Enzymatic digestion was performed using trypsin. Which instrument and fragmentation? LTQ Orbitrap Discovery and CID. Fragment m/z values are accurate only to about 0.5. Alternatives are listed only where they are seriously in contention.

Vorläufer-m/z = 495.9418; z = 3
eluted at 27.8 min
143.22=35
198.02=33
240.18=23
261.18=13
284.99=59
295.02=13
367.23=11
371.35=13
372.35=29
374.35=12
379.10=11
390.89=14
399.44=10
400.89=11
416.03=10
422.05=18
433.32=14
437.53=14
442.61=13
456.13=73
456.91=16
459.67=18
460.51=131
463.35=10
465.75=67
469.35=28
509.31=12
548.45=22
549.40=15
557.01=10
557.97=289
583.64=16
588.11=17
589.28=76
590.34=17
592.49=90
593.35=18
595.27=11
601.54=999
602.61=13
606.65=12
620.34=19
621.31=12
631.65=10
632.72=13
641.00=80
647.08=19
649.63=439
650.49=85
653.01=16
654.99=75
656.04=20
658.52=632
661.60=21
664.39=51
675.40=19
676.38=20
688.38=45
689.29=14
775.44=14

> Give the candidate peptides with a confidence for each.
(cam)-INSPNSKVNTLNK - strong

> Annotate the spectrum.
284.99 b2, 469.35 b4, 557.97 y10 2+, 589.28 y5, 590.34 y5 13C, 592.49 y11-H2O 2+, 601.54 y11 2+, 658.52 y12 2+, 688.38 y6, 689.29 y6 13C

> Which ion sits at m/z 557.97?
The peak at m/z 557.97 belongs to y10 2+, i.e. the last 10 residues (PNSKVNTLNK), charge 2+.